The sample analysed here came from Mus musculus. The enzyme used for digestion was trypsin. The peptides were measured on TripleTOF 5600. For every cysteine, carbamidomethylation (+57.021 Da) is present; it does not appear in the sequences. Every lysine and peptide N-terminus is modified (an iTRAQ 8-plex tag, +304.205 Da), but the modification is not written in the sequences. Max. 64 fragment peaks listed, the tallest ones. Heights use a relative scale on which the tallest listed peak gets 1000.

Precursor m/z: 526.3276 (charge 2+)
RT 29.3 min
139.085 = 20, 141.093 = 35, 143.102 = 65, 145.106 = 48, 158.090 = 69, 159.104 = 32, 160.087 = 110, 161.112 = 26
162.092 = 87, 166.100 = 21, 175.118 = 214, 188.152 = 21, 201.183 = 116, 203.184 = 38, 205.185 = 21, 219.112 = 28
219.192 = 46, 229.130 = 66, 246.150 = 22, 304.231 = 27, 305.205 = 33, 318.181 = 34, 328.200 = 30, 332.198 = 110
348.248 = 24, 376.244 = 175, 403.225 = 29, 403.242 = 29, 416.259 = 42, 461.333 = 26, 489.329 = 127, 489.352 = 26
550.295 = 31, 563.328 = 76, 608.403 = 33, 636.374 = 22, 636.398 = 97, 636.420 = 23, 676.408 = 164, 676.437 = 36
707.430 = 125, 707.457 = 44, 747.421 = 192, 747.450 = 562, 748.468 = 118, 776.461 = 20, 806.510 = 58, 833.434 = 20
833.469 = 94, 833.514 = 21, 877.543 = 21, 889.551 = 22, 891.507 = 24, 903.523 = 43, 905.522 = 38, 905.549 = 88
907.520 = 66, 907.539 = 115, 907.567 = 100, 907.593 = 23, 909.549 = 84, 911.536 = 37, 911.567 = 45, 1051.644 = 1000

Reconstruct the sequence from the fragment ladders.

Precursor: m/z 526.3276; charge: 2+; neutral mass: 1050.641 Da.

We read the y series from the C-terminus, starting from water plus a proton (19.018):
y1 175.118: +156.100 = R
y2 246.150: +71.032 = A
y4 416.259: +170.109 = a gap that fits A + V, or G + L/I (order open)
y5 563.328: +147.069 = F
y6 676.408: +113.080 = L/I
MH+ exceeds the last y ion by 375.24, corresponding to A with the terminal +304.21

b-ion ladder, read starting at the N-terminus, from a single proton (1.007):
b1 376.244: +375.237 = A with the terminal +304.21
b2 489.329: +113.085 = L/I
b3 636.398: +147.069 = F
b4 707.430: +71.032 = A
b5 806.510: +99.080 = V
b6 877.543: +71.033 = A
From the final b ion to the whole peptide (MH+ minus water): 156.09 = R

Sequence matched: ALFAVAR (theoretical mass 1050.649 Da). The ladders do not distinguish L from I.

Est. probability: 99%
Fragment ions: 158.090 y1-NH3 | 175.118 y1 | 229.130 y2-NH3 | 246.150 y2 | 318.181 internal FAV | 328.200 y3-NH3 | 332.198 internal LFA | 348.248 a1 | 376.244 b1 | 416.259 y4 | 461.333 a2 | 489.329 b2 | 563.328 y5 | 608.403 a3 | 636.398 b3 | 676.408 y6 | 707.430 b4 | 806.510 b5 | 877.543 b6 | 1051.644 precursor